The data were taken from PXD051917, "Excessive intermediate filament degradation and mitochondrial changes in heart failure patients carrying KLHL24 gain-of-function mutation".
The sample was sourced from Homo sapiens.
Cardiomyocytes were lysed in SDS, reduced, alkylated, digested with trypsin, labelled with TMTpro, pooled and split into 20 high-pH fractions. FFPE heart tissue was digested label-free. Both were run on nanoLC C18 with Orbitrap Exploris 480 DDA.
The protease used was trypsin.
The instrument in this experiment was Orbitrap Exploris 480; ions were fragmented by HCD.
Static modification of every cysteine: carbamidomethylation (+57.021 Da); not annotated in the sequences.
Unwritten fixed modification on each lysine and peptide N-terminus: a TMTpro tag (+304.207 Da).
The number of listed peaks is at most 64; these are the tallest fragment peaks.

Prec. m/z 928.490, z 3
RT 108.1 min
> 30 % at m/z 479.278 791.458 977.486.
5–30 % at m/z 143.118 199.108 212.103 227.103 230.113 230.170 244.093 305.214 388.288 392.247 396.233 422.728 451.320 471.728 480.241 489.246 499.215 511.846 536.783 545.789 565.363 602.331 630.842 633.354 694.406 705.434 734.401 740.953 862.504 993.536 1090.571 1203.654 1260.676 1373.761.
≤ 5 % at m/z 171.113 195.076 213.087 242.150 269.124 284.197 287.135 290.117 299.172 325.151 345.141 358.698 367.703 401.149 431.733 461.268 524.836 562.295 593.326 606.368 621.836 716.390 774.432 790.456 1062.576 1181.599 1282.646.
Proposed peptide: SSPGTQDLLGIQTGMMAPENK
Reliability: firm
Mods: only the fixed ones
Formula: C106[13C]14H201N27[15N]4O39S2
Monoisotopic mass: 2782.4490 Da
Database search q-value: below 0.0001
From protein: Centrosomal protein of 170 kDa (CEP170, Q5SW79)
Order not fixed by the main ion series: P3-G4, Q6-D7, G14-M15
Matched peaks: 451.320 [y1] | 565.363 [y2] | 694.406 [y3] | 791.458 [y4] | 396.233 [y4²⁺] | 862.504 [y5] | 993.536 [y6] | 1181.599 [y8] | 1282.646 [y9] | 392.247 [b1] | 479.278 [b2] | 633.354 [b4] | 734.401 [b5] | 977.486 [b7] | 1090.571 [b8] | 1203.654 [b9] | 1260.676 [b10] | 1373.761 [b11] | 774.432 [y4-NH3] | 461.268 [b2-H2O] | 716.390 [b5-H2O] | 1062.576 [a8] | 143.118 [internal LG-CO] | 171.113 [internal LG] | 199.108 [internal PE-CO] | 212.103 [internal TQ-H2O] | 227.103 [internal PE] | 230.113 [internal TQ] | 242.150 [internal IQ] | 244.093 [internal QD] | 269.124 [internal GTQ-H2O] | 284.197 [internal LLG] | 287.135 [internal GTQ] | 290.117 [internal TGM] | 299.172 [internal GIQ] | 345.141 [internal TQD] | 499.215 [internal PGTQD] | 305.214 [cleaved tag]